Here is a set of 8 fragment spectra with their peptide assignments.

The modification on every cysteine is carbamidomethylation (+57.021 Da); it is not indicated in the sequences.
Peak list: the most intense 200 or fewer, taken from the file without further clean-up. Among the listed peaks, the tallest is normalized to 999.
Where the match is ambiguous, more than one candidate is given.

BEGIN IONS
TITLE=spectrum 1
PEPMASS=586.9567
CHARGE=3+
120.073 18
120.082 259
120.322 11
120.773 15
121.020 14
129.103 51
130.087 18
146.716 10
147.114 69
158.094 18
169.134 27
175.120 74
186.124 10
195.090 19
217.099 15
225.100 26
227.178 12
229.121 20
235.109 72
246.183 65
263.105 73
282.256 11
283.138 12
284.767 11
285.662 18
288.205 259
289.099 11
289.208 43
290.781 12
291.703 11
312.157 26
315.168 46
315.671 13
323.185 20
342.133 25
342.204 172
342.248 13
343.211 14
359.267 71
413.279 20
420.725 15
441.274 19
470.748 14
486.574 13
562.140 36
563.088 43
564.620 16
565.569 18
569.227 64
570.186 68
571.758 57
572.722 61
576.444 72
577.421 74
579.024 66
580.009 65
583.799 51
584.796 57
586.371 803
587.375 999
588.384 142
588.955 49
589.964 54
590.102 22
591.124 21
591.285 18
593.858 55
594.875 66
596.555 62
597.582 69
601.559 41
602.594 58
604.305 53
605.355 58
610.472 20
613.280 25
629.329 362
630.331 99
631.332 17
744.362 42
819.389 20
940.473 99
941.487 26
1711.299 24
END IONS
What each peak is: y1 = 175.120, y2 = 288.205, y5 = 629.329, y5^2 = 315.168, y6 = 744.362, y8 = 940.473, y8^2 = 470.748, b2 = 263.105, b7 = 819.389, y1-NH3 = 158.094, a2 = 235.109, internal PVD = 312.157, internal HGK = 323.185, internal DPE = 342.133, F immonium = 120.082, y2+i = 289.208, y5^2+i = 315.671, y5+i = 630.331, y5+2i = 631.332
Proposed sequence: FDFSHGKPVDPEDLR
How sure: fairly confident
Monoisotopic mass: 1757.8373 Da
Precursor mass error: +6.2 ppm
Residues whose order the peaks leave open: F1-D2, F3-K7, P8-V9, P11-D13

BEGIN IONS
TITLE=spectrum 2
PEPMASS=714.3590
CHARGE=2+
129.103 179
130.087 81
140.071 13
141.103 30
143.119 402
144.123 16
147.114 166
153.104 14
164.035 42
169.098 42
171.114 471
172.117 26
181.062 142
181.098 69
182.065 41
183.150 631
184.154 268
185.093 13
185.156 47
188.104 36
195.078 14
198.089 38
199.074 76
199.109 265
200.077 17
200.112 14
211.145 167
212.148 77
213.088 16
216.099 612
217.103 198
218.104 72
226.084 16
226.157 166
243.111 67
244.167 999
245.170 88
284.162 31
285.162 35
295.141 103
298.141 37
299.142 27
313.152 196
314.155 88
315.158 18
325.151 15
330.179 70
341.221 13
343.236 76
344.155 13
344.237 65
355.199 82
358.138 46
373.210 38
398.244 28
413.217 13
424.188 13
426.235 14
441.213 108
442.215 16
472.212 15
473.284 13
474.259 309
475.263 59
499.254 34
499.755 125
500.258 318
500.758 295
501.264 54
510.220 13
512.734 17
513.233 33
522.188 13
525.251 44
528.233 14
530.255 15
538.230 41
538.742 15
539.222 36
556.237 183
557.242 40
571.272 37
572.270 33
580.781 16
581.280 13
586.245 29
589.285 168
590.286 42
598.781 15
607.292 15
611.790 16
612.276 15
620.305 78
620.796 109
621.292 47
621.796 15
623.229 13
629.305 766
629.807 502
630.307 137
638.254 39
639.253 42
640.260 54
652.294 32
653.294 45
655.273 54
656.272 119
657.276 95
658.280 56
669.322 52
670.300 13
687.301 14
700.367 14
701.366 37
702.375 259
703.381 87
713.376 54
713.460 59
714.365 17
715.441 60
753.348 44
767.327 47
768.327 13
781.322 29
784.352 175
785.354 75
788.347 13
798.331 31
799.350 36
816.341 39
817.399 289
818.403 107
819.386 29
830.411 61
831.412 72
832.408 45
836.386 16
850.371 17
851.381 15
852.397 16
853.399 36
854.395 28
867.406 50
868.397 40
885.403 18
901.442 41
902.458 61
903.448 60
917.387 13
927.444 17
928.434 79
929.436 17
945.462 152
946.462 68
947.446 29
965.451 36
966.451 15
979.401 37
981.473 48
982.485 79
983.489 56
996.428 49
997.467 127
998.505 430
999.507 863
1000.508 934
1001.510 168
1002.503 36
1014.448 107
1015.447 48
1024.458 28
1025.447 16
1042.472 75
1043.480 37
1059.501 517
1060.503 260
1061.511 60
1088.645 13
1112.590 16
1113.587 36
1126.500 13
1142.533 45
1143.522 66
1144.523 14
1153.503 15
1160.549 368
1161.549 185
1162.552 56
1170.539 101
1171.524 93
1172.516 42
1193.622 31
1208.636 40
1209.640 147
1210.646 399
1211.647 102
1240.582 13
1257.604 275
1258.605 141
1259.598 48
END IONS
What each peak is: y1 = 147.114, y2 = 244.167, y3 = 373.210, y4 = 474.259, y5 = 589.285, y6 = 702.375, y7 = 817.399, y8 = 945.462, y9 = 1059.501, y9^2 = 530.255, y10 = 1160.549, y10^2 = 580.781, y11 = 1257.604, y11^2 = 629.305, b2 = 171.114, y1-H2O = 129.103, y1-NH3 = 130.087, y2-H2O = 226.157, y3-H2O = 355.199, y5-H2O = 571.272, y8-H2O = 927.444, y8-NH3 = 928.434, y9-NH3 = 1042.472, y10-H2O = 1142.533, y10-NH3 = 1143.522, y11-NH3 = 1240.582, y11-H2O^2 = 620.305, y11-NH3^2 = 620.796, b2-H2O = 153.104, a2 = 143.119, internal PTN-H2O = 295.141, internal PTN = 313.152, internal NQD = 358.138, internal PTNQ = 441.213, internal PTNQD = 556.237, internal PTNQDL = 669.322, a2+i = 144.123, b2+i = 172.117, y2+i = 245.170, internal PTN+i = 314.155, internal PTN+2i = 315.158, internal PTNQ+i = 442.215, y4+i = 475.263, internal PTNQD+i = 557.242, y10^2+i = 581.280, y5+i = 590.286, y11-NH3^2+i = 621.292, y11-NH3^2+2i = 621.796, y11^2+i = 629.807, y11^2+2i = 630.307, y6+i = 703.381, y7+i = 818.403, y8-NH3+i = 929.436, y8+i = 946.462, y9-NH3+i = 1043.480, y9+i = 1060.503, y9+2i = 1061.511, y10-NH3+i = 1144.523, y10+i = 1161.549, y10+2i = 1162.552, y11+i = 1258.605, y11+2i = 1259.598
Proposed sequence: AVPTNQDLDTEPK
How sure: confident
Monoisotopic mass: 1426.6940 Da
Precursor mass error: +6.6 ppm
Residues whose order the peaks leave open: A1-V2

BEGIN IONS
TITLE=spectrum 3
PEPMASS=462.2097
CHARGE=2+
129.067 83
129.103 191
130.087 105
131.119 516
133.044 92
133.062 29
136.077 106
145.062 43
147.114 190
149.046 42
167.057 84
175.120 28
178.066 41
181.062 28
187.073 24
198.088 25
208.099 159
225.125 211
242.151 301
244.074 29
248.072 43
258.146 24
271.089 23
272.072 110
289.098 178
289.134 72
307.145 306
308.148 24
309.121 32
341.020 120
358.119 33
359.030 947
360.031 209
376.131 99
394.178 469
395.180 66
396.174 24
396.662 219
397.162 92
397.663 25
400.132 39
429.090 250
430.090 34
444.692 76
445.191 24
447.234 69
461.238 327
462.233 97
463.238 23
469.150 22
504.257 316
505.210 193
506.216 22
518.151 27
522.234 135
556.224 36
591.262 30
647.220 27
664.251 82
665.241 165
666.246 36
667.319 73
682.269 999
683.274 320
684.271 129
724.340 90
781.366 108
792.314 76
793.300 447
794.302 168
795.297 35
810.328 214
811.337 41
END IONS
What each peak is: y1 = 147.114, y2 = 307.145, y3 = 394.178, y4 = 522.234, y5 = 682.269, y6 = 810.328, b2 = 242.151, y1-H2O = 129.103, y1-NH3 = 130.087, y2-H2O = 289.134, y4-NH3 = 505.210, y5-NH3 = 665.241, y6-H2O = 792.314, y6-NH3 = 793.300, y6-H2O^2 = 396.662, b2-NH3 = 225.125, internal SC = 248.072, internal QC = 289.098, internal CQS-H2O = 358.119, internal CQS = 376.131, C(cam) immonium = 133.044, y2+i = 308.148, y3+i = 395.180, y6-H2O^2+i = 397.162, y6-H2O^2+2i = 397.663, y4-NH3+i = 506.216, y5-NH3+i = 666.246, y5+i = 683.274, y5+2i = 684.271, y6-NH3+i = 794.302, y6+i = 811.337
Proposed sequence: LQCQSCK
How sure: confident
Monoisotopic mass: 922.4001 Da
Precursor mass error: +5.2 ppm
Residues whose order the peaks leave open: none

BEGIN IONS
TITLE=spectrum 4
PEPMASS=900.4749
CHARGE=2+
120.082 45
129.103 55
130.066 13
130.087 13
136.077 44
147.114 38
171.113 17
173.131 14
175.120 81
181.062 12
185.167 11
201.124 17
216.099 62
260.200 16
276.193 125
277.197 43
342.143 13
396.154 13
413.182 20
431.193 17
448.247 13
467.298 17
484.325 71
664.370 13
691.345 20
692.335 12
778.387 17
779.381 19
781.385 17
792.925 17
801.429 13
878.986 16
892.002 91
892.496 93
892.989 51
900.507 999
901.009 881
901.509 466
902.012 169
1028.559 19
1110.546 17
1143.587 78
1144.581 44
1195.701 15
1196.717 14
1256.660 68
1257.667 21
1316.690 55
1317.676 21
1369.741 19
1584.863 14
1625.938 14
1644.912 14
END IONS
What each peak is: y1 = 147.114, y2 = 260.200, y6 = 664.370, y7 = 801.429, y9 = 1028.559, y10 = 1143.587, y11 = 1256.660, y12 = 1369.741, y15 = 1584.863, y15^2 = 792.925, b2 = 216.099, b5 = 431.193, y1-H2O = 129.103, y1-NH3 = 130.087, b4-H2O = 342.143, b5-H2O = 413.182, F immonium = 120.082, y10+i = 1144.581, y11+i = 1257.667
Proposed sequence: SQSGALLDVQHDFAALK
How sure: confident
Monoisotopic mass: 1798.9214 Da
Precursor mass error: +7.7 ppm
Residues whose order the peaks leave open: S1-Q2, S3-A5, V9-Q10, D12-A15

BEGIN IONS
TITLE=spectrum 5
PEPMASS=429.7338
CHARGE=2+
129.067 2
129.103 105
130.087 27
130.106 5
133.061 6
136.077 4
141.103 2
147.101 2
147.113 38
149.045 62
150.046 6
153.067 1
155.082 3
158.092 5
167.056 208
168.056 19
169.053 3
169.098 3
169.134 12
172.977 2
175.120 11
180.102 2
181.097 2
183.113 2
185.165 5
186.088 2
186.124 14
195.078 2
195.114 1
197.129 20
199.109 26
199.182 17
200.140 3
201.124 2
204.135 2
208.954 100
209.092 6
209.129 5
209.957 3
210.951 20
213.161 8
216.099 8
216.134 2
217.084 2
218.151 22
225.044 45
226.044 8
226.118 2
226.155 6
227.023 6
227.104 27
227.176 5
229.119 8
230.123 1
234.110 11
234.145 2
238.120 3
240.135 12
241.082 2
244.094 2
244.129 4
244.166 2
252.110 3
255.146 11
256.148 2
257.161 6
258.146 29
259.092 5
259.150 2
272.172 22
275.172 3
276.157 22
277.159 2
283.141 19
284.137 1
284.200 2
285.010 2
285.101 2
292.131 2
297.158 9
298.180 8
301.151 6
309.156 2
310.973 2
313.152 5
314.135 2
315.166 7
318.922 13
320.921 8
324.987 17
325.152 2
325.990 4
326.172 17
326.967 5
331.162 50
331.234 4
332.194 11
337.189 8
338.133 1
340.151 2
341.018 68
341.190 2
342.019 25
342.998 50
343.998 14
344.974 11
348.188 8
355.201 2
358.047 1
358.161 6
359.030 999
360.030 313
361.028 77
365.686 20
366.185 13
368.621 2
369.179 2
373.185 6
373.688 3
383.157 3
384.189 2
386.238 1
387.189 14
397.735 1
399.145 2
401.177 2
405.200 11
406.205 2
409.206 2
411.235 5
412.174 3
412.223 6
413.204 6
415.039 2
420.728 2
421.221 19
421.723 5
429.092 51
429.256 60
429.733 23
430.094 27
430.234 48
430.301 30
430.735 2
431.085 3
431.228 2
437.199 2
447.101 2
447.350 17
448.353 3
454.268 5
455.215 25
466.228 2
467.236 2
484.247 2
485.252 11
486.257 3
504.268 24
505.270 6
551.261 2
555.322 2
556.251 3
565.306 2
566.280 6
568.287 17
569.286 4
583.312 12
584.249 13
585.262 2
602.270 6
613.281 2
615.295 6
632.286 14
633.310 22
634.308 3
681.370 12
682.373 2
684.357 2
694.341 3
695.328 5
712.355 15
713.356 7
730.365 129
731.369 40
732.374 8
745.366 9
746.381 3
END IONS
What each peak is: y1 = 147.113, y2 = 276.157, y3 = 405.200, y4 = 504.268, y5 = 633.310, y6 = 730.365, y6^2 = 365.686, b2 = 226.155, b3 = 355.201, b4 = 454.268, b5 = 583.312, b6 = 712.355, y1-H2O = 129.103, y1-NH3 = 130.087, y2-H2O = 258.146, y3-H2O = 387.189, y4-H2O = 486.257, y5-H2O = 615.295, b2-NH3 = 209.129, b3-H2O = 337.189, b5-H2O = 565.306, b5-NH3 = 566.280, b6-H2O = 694.341, b6-NH3 = 695.328, a6 = 684.357, precursor-H2O^2 = 420.728, precursor-NH3^2 = 421.221, precursor^2 = 429.733, y1-H2O+i = 130.106, y2-H2O+i = 259.150, y2+i = 277.159, y6^2+i = 366.185, y3+i = 406.205, precursor-NH3^2+i = 421.723, y4+i = 505.270, y5+i = 634.308, b6+i = 713.356, y6+i = 731.369, y6+2i = 732.374
Proposed sequence: KPEVEEK
How sure: fairly confident
Monoisotopic mass: 857.4494 Da
Precursor mass error: +4.2 ppm
Residues whose order the peaks leave open: none

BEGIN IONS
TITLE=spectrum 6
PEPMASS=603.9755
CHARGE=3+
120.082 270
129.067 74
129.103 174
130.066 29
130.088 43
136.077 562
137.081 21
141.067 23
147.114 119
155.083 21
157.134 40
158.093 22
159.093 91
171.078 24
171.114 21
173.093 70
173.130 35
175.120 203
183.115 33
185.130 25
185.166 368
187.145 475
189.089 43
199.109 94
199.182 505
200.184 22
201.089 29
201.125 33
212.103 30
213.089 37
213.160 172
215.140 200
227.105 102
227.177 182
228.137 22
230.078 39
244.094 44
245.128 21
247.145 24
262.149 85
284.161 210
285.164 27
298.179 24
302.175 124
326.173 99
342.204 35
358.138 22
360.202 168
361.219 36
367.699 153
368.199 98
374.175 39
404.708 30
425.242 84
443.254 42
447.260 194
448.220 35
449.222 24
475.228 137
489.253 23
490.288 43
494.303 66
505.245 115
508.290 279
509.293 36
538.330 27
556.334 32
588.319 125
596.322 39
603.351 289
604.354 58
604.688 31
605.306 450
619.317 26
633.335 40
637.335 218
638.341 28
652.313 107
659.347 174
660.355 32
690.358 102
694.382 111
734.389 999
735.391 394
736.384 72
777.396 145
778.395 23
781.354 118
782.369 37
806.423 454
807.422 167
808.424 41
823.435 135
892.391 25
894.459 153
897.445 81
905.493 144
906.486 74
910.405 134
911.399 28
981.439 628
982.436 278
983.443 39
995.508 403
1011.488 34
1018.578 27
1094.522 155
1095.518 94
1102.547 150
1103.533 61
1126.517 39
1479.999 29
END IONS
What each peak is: y1 = 175.120, y2 = 262.149, y3 = 361.219, y4 = 508.290, y5 = 637.335, y6 = 734.389, y6^2 = 367.699, y7 = 897.445, y8 = 1011.488, y9 = 1126.517, b2 = 213.160, b3 = 342.204, b4 = 443.254, b5 = 556.334, y1-NH3 = 158.093, y2-NH3 = 245.128, y4-H2O = 490.288, y5-H2O = 619.317, b4-H2O = 425.242, b5-H2O = 538.330, a2 = 185.166, internal QDN = 358.138, internal PEF = 374.175, F immonium = 120.082, Y immonium = 136.077, Y immonium+i = 137.081, y6^2+i = 368.199, y4+i = 509.293, y5+i = 638.341, y6+i = 735.391
Proposed sequence: VIETLQDNYPEFVSR
How sure: confident
Monoisotopic mass: 1808.8945 Da
Precursor mass error: +5.6 ppm
Residues whose order the peaks leave open: V1-I2

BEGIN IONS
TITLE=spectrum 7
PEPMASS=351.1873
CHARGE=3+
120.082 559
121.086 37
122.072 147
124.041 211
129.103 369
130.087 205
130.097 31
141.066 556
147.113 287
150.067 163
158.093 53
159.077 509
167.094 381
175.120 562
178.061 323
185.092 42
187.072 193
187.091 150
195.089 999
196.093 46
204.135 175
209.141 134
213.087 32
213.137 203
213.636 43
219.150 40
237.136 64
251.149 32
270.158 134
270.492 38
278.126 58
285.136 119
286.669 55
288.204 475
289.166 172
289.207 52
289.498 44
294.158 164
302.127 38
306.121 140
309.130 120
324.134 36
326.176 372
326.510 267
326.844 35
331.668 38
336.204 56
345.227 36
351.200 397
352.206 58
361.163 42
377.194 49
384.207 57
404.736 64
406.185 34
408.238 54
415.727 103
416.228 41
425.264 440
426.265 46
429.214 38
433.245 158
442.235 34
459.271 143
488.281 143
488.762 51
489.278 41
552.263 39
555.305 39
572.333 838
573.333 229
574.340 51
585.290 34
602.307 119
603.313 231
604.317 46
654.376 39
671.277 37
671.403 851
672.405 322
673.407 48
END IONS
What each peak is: y1 = 175.120, y2 = 288.204, y3 = 425.264, y3^2 = 213.137, y4 = 572.333, y4^2 = 286.669, y5 = 671.403, y5^2 = 336.204, y6^2 = 404.736, y6^3 = 270.158, y7^2 = 433.245, y7^3 = 289.166, b2 = 187.072, y1-NH3 = 158.093, y3-NH3 = 408.238, y4-NH3 = 555.305, y5-NH3 = 654.376, y8-H2O^2 = 488.762, a2 = 159.077, internal GH-CO = 167.094, internal GH = 195.089, internal HV-CO = 209.141, internal HV = 237.136, internal HL = 251.149, internal FH = 285.136, internal GHV = 294.158, internal EGH-H2O = 306.121, internal EGH = 324.134, internal HVF = 384.207, F immonium = 120.082, F immonium+i = 121.086, internal GH+i = 196.093, y3^2+i = 213.636, y6^3+i = 270.492, y2+i = 289.207, y7^3+i = 289.498, y3+i = 426.265, y4+i = 573.333, y4+2i = 574.340, y5+i = 672.405, y5+2i = 673.407
Proposed sequence: GEGHVFHLR
How sure: confident
Monoisotopic mass: 1050.5359 Da
Precursor mass error: +3.9 ppm
Residues whose order the peaks leave open: G1-E2

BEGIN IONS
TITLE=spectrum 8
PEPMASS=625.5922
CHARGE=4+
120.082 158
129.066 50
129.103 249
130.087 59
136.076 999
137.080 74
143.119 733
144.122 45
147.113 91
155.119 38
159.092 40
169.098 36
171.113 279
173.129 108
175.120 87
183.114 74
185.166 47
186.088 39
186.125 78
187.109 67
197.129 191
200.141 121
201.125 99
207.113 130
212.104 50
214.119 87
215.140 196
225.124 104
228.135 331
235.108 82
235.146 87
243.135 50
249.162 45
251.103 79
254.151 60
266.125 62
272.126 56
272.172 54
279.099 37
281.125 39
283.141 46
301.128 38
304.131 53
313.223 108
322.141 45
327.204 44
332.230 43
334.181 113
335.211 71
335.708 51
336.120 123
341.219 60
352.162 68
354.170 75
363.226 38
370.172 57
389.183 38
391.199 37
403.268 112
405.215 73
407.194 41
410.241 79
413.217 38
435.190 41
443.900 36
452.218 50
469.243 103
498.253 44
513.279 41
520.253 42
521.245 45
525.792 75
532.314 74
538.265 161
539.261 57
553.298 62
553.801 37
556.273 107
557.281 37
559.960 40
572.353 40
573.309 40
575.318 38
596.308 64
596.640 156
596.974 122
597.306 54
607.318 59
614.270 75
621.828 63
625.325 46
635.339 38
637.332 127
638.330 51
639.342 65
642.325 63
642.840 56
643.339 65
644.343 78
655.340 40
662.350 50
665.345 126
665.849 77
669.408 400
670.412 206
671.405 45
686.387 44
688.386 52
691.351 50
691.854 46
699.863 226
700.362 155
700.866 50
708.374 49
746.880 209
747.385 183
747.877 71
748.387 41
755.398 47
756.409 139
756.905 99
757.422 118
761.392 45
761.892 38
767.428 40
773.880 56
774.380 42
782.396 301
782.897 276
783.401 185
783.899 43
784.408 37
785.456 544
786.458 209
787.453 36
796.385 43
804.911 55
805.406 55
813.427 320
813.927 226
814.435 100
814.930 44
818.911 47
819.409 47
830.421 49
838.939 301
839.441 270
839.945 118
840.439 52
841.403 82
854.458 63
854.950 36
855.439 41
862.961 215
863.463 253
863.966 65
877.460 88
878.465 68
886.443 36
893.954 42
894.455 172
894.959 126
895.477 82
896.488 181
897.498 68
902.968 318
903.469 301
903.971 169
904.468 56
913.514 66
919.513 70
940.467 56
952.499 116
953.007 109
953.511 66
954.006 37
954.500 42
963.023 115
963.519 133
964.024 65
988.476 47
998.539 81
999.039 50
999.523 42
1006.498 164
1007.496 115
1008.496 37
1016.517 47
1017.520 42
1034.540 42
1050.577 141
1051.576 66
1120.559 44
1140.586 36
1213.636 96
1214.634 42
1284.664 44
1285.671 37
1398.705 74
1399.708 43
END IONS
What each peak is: y1 = 147.113, y3 = 332.230, y4 = 403.268, y5 = 532.314, y8 = 785.456, y9 = 913.514, y10 = 1050.577, y10^2 = 525.792, y11 = 1213.636, y11^2 = 607.318, y11^3 = 405.215, y12 = 1284.664, y12^2 = 642.840, y13 = 1398.705, y13^2 = 699.863, y14^2 = 756.409, y15^2 = 813.427, y16^2 = 862.961, y17^2 = 919.513, y18^2 = 963.023, y19^2 = 998.539, b2 = 171.113, b3 = 228.135, b4 = 341.219, b6 = 575.318, b7 = 662.350, y1-H2O = 129.103, y1-NH3 = 130.087, y9-NH3 = 896.488, y13-NH3^2 = 691.351, y15-NH3^2 = 804.911, y16-NH3^2 = 854.458, b7-H2O = 644.343, b8-H2O = 757.422, a2 = 143.119, a3 = 200.141, a4 = 313.223, internal AG = 129.066, internal SI-CO = 173.129, internal SI-H2O = 183.114, internal NA = 186.088, internal GK = 186.125, internal SI = 201.125, internal YA-CO = 207.113, internal VN = 214.119, internal YA = 235.108, internal PGV = 254.151, internal HQ = 266.125, internal QPG = 283.141, internal YH = 301.128, internal YAS-H2O = 304.131, internal YAS = 322.141, internal IVN = 327.204, internal NINA = 413.217, Y immonium = 136.076, Y immonium+i = 137.080, a2+i = 144.122, y12^2+i = 643.339, y13-NH3^2+i = 691.854, y13^2+i = 700.362, y13^2+2i = 700.866, y14^2+i = 756.905, y8+i = 786.458, y15-NH3^2+i = 805.406, y15^2+i = 813.927, y15^2+2i = 814.435, y15^2+3i = 814.930, y16^2+i = 863.463, y16^2+2i = 863.966, y9-NH3+i = 897.498, y18^2+i = 963.519, y18^2+2i = 964.024, y19^2+i = 999.039, y10+i = 1051.576, y11+i = 1214.634, y12+i = 1285.671, y13+i = 1399.708
Proposed sequence: AVGLYASIVNINAYHQPGVEAGKK
How sure: confident
Monoisotopic mass: 2498.3282 Da
Precursor mass error: +4.6 ppm
Residues whose order the peaks leave open: A1-V2, P17-V19, G22-K23

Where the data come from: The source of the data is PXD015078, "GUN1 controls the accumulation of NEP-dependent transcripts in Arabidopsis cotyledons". Source organism: Arabidopsis thaliana. Enzymatic digestion was performed using trypsin. Instrument = Q Exactive.